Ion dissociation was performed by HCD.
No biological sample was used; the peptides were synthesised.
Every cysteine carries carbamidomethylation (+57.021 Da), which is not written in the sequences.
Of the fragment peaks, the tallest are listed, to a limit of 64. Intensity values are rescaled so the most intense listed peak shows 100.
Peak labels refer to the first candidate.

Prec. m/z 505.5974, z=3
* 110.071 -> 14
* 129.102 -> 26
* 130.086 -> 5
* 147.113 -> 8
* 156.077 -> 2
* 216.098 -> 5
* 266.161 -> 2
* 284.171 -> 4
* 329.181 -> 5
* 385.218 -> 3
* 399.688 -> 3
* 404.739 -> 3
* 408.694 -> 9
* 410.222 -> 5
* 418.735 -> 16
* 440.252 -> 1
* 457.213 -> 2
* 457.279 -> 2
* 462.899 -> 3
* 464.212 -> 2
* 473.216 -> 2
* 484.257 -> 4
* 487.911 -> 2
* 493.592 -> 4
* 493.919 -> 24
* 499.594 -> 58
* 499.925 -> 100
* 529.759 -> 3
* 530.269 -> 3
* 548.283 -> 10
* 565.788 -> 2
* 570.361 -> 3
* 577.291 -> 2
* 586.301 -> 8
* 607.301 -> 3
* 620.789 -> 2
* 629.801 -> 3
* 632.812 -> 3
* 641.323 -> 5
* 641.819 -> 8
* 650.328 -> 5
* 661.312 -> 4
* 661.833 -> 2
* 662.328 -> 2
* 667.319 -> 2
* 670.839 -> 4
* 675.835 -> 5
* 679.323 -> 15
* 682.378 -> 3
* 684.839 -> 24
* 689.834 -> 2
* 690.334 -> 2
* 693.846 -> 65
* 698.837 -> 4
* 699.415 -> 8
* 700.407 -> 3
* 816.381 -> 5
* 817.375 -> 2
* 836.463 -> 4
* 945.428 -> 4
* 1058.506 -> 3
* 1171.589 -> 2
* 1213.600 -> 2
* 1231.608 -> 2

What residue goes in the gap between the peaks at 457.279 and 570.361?
Spacing 113.082 -> leucine or isoleucine (L/I), residue mass 113.084.

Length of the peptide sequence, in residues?
12 residues in total.

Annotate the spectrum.
H immonium	110.071
y1-H2O	129.102
y1-NH3	130.086
y1	147.113
internal SQ	216.098
y2-H2O	266.161
y2	284.171
internal SQL	329.181
y3	385.218
y6-H2O^2+	399.688
y6^2+	408.694
b7-NH3^2+	410.222
b7^2+	418.735
b4-NH3	440.252
b4	457.279
y11^3+	462.899
y7-H2O^2+	464.212
y7^2+	473.216
b8^2+	484.257
precursor-H2O^3+	499.594
precursor-NH3^3+	499.925
y8^2+	529.759
y4-H2O	530.269
y4	548.283
b9^2+	565.788
b5	570.361
y9-H2O^2+	577.291
y9^2+	586.301
b10-H2O^2+	607.301
y10-H2O^2+	641.323
y10-NH3^2+	641.819
y10^2+	650.328
y5-H2O	661.312
b11-H2O^2+	675.835
y5	679.323
b6-NH3	682.378
b11^2+	684.839
y11^2+	693.846
y6	816.381
b7	836.463
y7	945.428
y8	1058.506
y9	1171.589
b10-H2O	1213.600
b10	1231.608

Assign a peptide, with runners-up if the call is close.
KSQLLEHMYTHK
Assignment confidence: 0.99